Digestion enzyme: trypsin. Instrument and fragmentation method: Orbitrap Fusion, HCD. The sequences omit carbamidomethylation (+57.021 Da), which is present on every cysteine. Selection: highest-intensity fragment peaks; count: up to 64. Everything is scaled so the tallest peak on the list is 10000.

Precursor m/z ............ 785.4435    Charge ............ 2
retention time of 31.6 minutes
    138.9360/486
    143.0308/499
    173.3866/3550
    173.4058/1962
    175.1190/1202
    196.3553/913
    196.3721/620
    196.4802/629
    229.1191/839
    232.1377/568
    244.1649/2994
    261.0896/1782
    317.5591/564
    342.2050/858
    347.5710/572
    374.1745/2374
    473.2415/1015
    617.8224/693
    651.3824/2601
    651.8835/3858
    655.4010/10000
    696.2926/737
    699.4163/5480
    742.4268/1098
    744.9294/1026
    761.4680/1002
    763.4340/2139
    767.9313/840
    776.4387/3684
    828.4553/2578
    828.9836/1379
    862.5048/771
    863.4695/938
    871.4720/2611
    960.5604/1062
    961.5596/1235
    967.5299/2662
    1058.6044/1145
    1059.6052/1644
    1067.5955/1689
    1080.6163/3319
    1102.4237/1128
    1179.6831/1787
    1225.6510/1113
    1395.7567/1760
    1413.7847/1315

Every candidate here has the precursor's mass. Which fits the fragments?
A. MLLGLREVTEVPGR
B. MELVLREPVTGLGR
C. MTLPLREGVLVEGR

Option B. Match counts for b and y ions: 3 for A, 13 for B and 3 for C.

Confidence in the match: confident
Marked peaks: 175.1190 = y1, 232.1377 = y2, 261.0896 = b2, 374.1745 = b3, 473.2415 = b4, 655.4010 = y12^2+, 699.4163 = y7, 742.4268 = b6, 776.4387 = precursor-H2O^2+, 828.4553 = y8, 871.4720 = b7, 967.5299 = y9-NH3, 1067.5955 = b9, 1080.6163 = y10-NH3, 1179.6831 = y11-NH3, 1225.6510 = b11, 1395.7567 = b13